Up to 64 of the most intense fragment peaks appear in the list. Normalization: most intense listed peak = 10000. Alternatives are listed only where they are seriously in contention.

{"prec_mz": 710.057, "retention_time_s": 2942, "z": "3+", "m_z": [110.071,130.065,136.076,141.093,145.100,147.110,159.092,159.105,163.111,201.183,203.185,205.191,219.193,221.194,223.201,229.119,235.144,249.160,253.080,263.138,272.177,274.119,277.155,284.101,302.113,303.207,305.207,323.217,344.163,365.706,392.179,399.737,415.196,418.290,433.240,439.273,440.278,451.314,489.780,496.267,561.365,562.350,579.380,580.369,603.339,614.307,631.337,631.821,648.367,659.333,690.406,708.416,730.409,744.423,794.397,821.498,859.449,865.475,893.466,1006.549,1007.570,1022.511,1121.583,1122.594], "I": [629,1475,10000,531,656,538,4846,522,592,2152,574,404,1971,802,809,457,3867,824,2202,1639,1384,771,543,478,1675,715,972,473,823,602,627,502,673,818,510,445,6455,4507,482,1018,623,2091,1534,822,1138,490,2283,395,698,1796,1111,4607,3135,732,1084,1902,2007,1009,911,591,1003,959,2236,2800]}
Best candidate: (+304.21)-VYYYLDWIEQK(+304.21)
P(correct): 99%
PTMs: an iTRAQ 8-plex tag on the N-terminus and an iTRAQ 8-plex tag on K11 | Elemental formula: C89[13C]14H150N20[15N]2O26 | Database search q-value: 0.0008 | Order taken from the database: V1-Y3
Explained peaks:
451.314: y1
579.380: y2
708.416: y3
821.498: y4
1007.570: y5
1122.594: y6
730.409: b3
893.466: b4
1006.549: b5
1121.583: b6
561.365: y2-18
562.350: y2-17
690.406: y3-18
865.475: a4
229.119: int. LD
249.160: int. YL-28
274.119: int. DW-28
277.155: int. YL
302.113: int. DW
392.179: int. YLD
415.196: int. LDW
136.076: immonium Y
159.092: immonium W

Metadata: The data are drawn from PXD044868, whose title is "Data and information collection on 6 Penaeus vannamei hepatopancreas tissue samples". Taxonomy: Penaeus vannamei. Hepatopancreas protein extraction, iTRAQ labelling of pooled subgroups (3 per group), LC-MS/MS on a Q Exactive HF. Sample conditions: material: hepatopancreas; treatment: white spot syndrome virus infection; time: 12 h post infection. The protein sample was treated with trypsin for digestion. Spectra were acquired on Q Exactive HF.